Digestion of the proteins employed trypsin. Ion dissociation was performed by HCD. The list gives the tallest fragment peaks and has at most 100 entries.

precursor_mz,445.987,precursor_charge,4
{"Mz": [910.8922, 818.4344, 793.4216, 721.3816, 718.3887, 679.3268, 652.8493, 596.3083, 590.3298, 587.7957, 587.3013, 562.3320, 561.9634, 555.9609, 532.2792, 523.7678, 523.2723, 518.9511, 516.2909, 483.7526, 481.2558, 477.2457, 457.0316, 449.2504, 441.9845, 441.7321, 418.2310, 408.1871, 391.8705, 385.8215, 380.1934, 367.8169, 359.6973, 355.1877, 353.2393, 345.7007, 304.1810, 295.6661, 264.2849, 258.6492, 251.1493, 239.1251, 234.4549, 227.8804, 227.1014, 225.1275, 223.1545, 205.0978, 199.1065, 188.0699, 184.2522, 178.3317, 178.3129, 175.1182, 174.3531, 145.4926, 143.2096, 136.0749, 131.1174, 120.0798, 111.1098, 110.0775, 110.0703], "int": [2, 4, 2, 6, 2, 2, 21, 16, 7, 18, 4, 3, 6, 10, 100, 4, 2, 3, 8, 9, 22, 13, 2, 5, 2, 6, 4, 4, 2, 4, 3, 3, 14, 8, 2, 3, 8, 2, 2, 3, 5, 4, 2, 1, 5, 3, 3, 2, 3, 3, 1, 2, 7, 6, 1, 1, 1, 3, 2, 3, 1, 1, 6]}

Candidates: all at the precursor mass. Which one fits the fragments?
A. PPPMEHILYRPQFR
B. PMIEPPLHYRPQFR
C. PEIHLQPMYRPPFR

C

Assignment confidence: almost certain, 99%
Interpreted peaks: y(8)^2 (532.2792); y(11)^3 (481.2558); y(10)^2 (652.8493); y(9)-17^2 (587.7957); y(9)^2 (596.3083); b(6)^2 (359.6973); b(4) (477.2457); y(7)^2 (483.7526); y(4) (516.2909); y(8)^3 (355.1877); b(5) (590.3298); H immonium (110.0703); y(13)^3 (561.9634); y(11)^2 (721.3816); p-17^4 (441.7321); y(1) (175.1182); internal IH (251.1493); a(4) (449.2504); b(2) (227.1014); y(8)-17^2 (523.7678); y(6)^2 (418.2310); y(6)-17 (818.4344); b(4)^2 (239.1251); a(2) (199.1065); a(5) (562.3320); internal IH-28 (223.1545); y(12)^3 (518.9511); y(4)^2 (258.6492); F immonium (120.0798); Y immonium (136.0749); internal EIH (380.1934); b(6) (718.3887); p-17^4+i (441.9845); b(5)^2 (295.6661)